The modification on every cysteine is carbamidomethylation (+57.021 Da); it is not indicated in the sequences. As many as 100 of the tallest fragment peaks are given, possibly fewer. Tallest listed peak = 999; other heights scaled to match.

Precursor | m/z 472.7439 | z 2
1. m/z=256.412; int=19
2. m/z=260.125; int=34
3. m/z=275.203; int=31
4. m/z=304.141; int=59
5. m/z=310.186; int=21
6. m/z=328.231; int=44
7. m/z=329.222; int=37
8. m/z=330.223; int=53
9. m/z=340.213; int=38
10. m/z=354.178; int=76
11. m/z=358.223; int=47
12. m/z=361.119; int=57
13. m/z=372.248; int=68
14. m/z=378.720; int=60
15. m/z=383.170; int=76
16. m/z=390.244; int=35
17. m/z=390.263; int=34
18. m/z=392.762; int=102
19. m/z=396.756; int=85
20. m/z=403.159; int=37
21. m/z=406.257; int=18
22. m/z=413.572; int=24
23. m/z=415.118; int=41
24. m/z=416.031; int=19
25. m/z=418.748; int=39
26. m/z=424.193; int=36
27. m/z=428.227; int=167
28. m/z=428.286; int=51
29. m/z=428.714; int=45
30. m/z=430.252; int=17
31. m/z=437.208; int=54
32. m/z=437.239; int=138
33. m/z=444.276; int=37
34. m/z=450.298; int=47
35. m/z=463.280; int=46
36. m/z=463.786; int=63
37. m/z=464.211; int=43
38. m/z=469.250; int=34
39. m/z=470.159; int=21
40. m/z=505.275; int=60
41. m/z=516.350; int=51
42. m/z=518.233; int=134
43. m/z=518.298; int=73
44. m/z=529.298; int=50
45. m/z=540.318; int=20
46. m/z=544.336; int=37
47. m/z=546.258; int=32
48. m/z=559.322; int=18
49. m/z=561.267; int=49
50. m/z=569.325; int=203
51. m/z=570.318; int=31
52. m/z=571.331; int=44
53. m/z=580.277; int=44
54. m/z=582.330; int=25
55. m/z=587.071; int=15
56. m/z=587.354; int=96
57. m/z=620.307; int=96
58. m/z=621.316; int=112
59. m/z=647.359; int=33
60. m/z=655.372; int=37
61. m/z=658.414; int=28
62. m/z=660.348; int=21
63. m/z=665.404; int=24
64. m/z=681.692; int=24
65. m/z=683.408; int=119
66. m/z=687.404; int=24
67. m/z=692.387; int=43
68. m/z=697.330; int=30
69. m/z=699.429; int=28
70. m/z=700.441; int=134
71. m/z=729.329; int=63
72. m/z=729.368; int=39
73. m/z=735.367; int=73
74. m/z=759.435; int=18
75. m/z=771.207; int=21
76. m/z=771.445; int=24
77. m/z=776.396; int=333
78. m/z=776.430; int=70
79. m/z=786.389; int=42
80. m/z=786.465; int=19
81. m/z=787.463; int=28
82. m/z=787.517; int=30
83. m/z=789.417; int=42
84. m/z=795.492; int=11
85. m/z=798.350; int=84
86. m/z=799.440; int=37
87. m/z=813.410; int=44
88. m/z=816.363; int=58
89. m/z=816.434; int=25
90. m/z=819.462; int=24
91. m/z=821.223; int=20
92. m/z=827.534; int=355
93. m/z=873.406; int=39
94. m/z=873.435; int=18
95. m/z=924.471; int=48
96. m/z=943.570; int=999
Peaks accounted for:
- 390.244: y3 +SKR
- 505.275: y4 +D
- 620.307: y5 +D
- 776.396: y7 +GV
- 873.435: y8 +P
- 428.227: y8-H2O++
- 428.714: y8-NH3++
Proposed sequence: APGVDDSKR, 90%
Elemental formula: C38H65N13O15; Theoretical neutral mass: 943.4723 Da; Neutral mass: 943.473 Da; Order taken from the database: G3-V4, S7-R9

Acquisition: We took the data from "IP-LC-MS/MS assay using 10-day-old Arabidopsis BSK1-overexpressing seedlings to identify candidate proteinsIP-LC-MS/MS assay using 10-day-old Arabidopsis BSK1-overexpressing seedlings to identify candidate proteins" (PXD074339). This one is from Arabidopsis thaliana. Recorded for this sample: material: seedlings; time: 10 days; extract: anti-GFP immunoprecipitation. The protease used was trypsin. Tandem mass spectra were obtained on timsTOF Pro by means of CID fragmentation.